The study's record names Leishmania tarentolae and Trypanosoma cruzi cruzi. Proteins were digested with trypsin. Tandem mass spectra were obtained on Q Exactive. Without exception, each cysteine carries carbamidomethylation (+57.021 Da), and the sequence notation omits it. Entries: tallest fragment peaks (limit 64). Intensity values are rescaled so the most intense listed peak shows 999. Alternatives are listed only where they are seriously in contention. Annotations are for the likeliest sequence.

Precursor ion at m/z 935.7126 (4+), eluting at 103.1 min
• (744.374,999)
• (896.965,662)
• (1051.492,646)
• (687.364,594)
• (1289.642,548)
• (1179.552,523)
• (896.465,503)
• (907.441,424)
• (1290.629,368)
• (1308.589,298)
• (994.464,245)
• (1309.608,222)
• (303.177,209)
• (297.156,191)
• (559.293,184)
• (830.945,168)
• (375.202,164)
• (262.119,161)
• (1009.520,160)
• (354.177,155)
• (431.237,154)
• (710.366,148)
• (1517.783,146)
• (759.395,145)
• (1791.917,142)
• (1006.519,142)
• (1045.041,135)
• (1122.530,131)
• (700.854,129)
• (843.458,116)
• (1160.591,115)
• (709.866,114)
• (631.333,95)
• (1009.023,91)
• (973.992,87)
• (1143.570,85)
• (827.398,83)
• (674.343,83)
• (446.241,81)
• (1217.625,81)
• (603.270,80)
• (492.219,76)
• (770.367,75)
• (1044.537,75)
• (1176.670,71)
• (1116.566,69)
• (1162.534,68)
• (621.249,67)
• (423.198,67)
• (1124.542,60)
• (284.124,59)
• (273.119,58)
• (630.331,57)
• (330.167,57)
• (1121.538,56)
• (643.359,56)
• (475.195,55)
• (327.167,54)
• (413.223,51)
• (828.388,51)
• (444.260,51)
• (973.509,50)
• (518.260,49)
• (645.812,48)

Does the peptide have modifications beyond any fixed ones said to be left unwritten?
No, nothing to report.

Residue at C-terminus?
Arginine (R)

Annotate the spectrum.
- int. GAGS, 273.119
- int. PGAA, 297.156
- y2, 303.177
- int. SLE, 330.167
- int. PGAAG, 354.177
- y3-H2O, 413.223
- y3, 431.237
- b4, 444.260
- y4, 559.293
- y5, 630.331
- b6, 643.359
- y6, 687.364
- y7, 744.374
- b16²⁺, 830.945
- b17²⁺, 896.465
- b17²⁺+i, 896.965
- y8, 907.441
- b19²⁺, 973.509
- y9, 994.464
- b20²⁺, 1009.023
- b20²⁺+i, 1009.520
- b21²⁺, 1044.537
- b21²⁺+i, 1045.041
- y10, 1051.492
- b23²⁺, 1116.566
- y11, 1122.530
- y12-NH3, 1162.534
- y12, 1179.552
- y13, 1308.589
- b17, 1791.917

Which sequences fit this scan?
FPKAQAYLTRPSASAAMPGAAGSSLEGAGSYGGAQQQR
Conf.: secure, 99%